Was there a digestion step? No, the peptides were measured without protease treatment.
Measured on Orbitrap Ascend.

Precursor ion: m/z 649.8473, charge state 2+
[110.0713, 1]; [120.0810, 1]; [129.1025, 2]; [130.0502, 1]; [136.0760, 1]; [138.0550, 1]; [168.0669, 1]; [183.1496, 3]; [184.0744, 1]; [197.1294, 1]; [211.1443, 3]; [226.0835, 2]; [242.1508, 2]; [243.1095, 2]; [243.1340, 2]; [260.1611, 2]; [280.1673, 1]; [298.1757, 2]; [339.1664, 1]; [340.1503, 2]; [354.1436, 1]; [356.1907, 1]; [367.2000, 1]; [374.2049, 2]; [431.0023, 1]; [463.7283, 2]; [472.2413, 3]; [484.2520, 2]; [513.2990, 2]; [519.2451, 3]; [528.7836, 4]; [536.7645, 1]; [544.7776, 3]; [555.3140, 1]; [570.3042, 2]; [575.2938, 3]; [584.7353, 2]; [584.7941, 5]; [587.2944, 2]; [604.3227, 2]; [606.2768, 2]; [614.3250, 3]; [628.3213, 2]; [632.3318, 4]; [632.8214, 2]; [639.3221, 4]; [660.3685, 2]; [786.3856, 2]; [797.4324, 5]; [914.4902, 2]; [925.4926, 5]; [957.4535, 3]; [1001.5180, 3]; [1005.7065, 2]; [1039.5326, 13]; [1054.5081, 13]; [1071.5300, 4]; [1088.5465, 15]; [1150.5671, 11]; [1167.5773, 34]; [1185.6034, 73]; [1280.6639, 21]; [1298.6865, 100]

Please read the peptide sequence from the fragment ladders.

Precursor record: m/z 649.8473 | charge 2+ | neutral mass 1297.680 Da.

We read the y series from the C-terminus, starting from water plus a proton (19.018):
y2 260.1611: +241.1433 = perhaps L/I + Q (order unknown)
y3 374.2049: +114.0438 = N
y5 639.3221: +265.1172 = perhaps H + Q (order unknown)
y6 786.3856: +147.0635 = F
y7 914.4902: +128.1046 = K
y8 1001.5180: +87.0278 = S
y9 1088.5465: +87.0285 = S
y10 1185.6034: +97.0569 = P
From: last y ion; to: whole peptide (MH+); difference: 113.08 = L/I

b ladder, starting at 1.007 for a proton, read from the N-terminus:
b2 211.1443: +210.1370 = perhaps L/I + P (order unknown)
b3 298.1757: +87.0314 = S
b5 513.2990: +215.1233 = perhaps K + S (order unknown)
b6 660.3685: +147.0695 = F
b7 797.4324: +137.0639 = H
b8 925.4926: +128.0602 = Q
b9 1039.5326: +114.0400 = N
b10 1167.5773: +128.0447 = Q
The whole peptide (MH+ - H2O) lies 113.10 above the last b ion, matching L/I

Answer: the peptide is LPSSKFHQNQL, with calculated mass 1297.678 Da. The ladders do not distinguish L from I.

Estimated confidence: 99%
Assignments:
y2 260.1611
y3 374.2049
y5 639.3221
y6 786.3856
y7 914.4902
y8 1001.5180
y9 1088.5465
y9++ 544.7776
y10 1185.6034
b2 211.1443
b3 298.1757
b5 513.2990
b6 660.3685
b7 797.4324
b8 925.4926
b9 1039.5326
b10 1167.5773
y2-H2O 242.1508
y2-NH3 243.1340
y3-H2O 356.1907
y4-H2O 484.2520
y9-NH3 1071.5300
y10-NH3++ 584.7941
b3-H2O 280.1673
b4-H2O 367.2000
b10-NH3 1150.5671
b10-H2O++ 575.2938
a2 183.1496
precursor 1298.6865
int. QN 243.1095
H immonium 110.0713
F immonium 120.0810